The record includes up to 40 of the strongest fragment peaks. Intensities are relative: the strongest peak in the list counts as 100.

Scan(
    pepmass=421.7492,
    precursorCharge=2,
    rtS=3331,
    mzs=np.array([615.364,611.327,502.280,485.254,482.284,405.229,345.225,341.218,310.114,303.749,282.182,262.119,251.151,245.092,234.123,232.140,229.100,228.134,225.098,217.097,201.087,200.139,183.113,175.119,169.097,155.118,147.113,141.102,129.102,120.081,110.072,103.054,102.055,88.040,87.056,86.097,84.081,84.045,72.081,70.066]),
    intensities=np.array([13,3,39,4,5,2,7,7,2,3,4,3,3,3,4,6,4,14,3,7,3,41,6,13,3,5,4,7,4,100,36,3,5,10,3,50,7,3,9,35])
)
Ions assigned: imm P at 70.066, imm V at 72.081, imm L/I at 86.097, a1 at 87.056, y1 at 175.119, a2 at 200.139, b2 at 228.134, int PM at 229.100, b3 at 341.218, y3 at 405.229, y4-NH3 at 485.254, y4 at 502.280, y5 at 615.364
Ranked matches:
1. NLLPMVR - 90%
Molecular formula: C37H67N11O9S; Error: -0.6 ppm; Matched intensity: 49%; Protein match: Fructokinase (FTRO_0070900, A0A3F3H2T3); Protein's organism: Fructobacillus tropaeoli; Cleavage: one end was not made by the enzyme; Order not shown by the fragments: N1-L2, M5-V6

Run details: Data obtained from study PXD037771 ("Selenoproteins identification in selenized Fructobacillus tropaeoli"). The origin of the sample is Fructobacillus tropaeoli. The sample: strain: CRL 2034; material: cell-free extract; medium: MRSf; time: 24 h growth; extract: size-exclusion chromatography selenium peak fraction, trypsin digest. Digestion protease: trypsin. The peptide ions were fragmented by HCD; the mass spectrometer was Q Exactive HF.